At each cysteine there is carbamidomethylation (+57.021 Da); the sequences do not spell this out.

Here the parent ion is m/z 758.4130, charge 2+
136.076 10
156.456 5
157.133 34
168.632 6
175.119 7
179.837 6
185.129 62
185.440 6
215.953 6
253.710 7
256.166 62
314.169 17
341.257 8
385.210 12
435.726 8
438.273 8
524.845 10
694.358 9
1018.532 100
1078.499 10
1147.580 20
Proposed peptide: LAAIEPQVEIYNR (high, 99%)
Formula: C68H110N18O21 | Theoretical neutral mass: 1514.8093 Da | Bonds covered: 6 of 12 | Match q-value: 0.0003 | Protein match: Polyamine aminopropyltransferase (speE, Q31QK9) | Location: 252-264 | Observed mass: 1514.811 Da | Order not shown by the fragments: L1-A2, P6-V8, E9-N12
Fragment ions: 1018.532 -> y8; 185.129 -> b2; 256.166 -> b3; 157.133 -> a2; 1147.580 -> y9; 314.169 -> AIE internal; 385.210 -> AAIE internal; 136.076 -> imm Y; 694.358 -> y5; 175.119 -> y1

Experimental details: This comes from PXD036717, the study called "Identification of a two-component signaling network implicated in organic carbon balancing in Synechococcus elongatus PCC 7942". Source organism: Synechococcus elongatus PCC 7942 = FACHB-805. Sample details: strain: PCC 7942; material: cells; genotype: sucrose export strain (CscB-SPS); extract: streptavidin-enriched biotinylated proteins; comparison: RpaA-APEX2 bait versus parent strain without fusion. The enzyme used for digestion was trypsin. Acquisition instrument: Q Exactive. Fragments with a clear isotope pattern were recalculated as singly charged ions.